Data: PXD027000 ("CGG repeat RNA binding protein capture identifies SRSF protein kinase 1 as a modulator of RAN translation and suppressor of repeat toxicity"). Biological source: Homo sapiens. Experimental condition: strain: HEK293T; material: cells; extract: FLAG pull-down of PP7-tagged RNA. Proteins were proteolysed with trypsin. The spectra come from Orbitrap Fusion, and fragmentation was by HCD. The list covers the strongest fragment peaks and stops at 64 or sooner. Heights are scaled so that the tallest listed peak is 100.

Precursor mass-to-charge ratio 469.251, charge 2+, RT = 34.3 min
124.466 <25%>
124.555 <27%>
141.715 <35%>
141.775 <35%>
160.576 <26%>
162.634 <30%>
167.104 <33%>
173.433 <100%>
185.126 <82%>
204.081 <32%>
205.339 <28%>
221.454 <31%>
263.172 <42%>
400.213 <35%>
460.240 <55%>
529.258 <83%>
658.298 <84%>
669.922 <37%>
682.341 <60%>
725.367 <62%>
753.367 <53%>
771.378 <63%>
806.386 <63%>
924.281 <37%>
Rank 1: IR(+10)EESGAR(+10) (0.99)
Molecular formula: C24[13C]12H64N6[15N]8O14; Matched intensity: 48%; Backbone bonds with an ion: 5 of 7; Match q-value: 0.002; From protein: Poly(rC)-binding protein 1 (PCBP1, Q15365); Position in protein: 39-46; Precursor neutral mass: 936.487 Da
Interpreted peaks: 658.298 [y6], 529.258 [y5], 185.126 [y1], 806.386 [y7-H2O], 682.341 [b6], 460.240 [precursor-H2O++], 753.367 [b7], 263.172 [b2-NH3], 400.213 [y4]